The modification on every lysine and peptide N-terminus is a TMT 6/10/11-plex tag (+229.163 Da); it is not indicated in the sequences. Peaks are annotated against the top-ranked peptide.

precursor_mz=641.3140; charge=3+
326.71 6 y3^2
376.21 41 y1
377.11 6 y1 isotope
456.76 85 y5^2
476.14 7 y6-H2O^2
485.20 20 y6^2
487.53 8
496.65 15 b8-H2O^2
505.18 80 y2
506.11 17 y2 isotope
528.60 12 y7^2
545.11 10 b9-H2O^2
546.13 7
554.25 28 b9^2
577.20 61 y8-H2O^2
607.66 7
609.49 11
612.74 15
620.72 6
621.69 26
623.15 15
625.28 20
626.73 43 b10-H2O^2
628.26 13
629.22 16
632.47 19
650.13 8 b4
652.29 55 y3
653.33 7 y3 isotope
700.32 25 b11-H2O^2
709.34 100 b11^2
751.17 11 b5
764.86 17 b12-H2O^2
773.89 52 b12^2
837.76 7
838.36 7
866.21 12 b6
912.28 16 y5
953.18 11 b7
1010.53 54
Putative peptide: DM[+15.9949]GTTDSGPYFEK
How sure: near certain
Modified residues: oxidation on M2
Formula: C78[13C]8H130N16[15N]2O29S
Theoretical neutral mass: 1920.9181 Da
Mass error: +1.1 ppm
Bond coverage: 9 of 12
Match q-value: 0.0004
Precursor neutral mass: 1920.920 Da
Order taken from the database: D1-T4

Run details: The sample was taken from Homo sapiens. Sample conditions: strain: WM3918; material: melanoma cells; genotype: CRKL overexpression; extract: anti-V5 immunoprecipitation; multiplexed groups: V5-tagged CRKL bait (6 replicates) and untagged CRKL control (5 replicates). The protease here was trypsin. Fragmentation was carried out by CID, with Orbitrap Fusion Lumos as the instrument. Fragment m/z values are accurate only to about 0.5.